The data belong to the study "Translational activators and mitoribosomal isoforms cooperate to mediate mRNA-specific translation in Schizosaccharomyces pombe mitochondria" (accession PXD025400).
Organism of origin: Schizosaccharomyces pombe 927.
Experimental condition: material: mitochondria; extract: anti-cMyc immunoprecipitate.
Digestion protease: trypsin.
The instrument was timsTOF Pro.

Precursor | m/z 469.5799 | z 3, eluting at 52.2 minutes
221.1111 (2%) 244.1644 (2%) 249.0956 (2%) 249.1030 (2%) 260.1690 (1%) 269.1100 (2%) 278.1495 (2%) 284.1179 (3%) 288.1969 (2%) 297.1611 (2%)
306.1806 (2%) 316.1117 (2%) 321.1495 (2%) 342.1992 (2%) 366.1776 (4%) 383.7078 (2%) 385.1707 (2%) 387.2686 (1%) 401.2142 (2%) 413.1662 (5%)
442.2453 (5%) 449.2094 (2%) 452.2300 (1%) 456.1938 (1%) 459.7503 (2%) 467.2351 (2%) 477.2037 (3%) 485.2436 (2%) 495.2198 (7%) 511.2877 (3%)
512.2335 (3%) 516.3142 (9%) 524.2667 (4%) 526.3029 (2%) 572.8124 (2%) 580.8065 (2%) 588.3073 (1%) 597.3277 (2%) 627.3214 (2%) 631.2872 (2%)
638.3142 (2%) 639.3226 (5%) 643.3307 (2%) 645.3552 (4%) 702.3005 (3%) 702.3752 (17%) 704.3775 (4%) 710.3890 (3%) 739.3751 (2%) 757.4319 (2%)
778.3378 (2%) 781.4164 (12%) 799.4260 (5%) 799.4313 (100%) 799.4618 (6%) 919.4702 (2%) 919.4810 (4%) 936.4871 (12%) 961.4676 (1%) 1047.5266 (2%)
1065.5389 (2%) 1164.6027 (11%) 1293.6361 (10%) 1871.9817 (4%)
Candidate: LEVEHPGEEVLR
Reliability: very strong, 99%
Modifications: none
Molecular formula: C61H99N17O21
Intensity explained: 67%
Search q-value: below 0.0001
Protein: Protein phosphatase 2C homolog C10F6.17c (SPAC10F6.17c, O14189)
Location: 262-273
Neutral mass: 1405.718 Da
Order not shown by the fragments: V10-R12
What each peak is:
mz,ion
316.1117,int. GEE
342.1992,b3
366.1776,int. VEH
387.2686,y3
413.1662,int. PGEE
459.7503,y8-H2O++
495.2198,int. EVEH
512.2335,int. PGEEV
516.3142,y4
524.2667,y9-H2O++
638.3142,y11-H2O++
645.3552,y5
702.3752,y6
781.4164,y7-H2O
799.4313,y7
919.4702,y8-NH3
936.4871,y8
1047.5266,y9-H2O
1065.5389,y9
1164.6027,y10
1293.6361,y11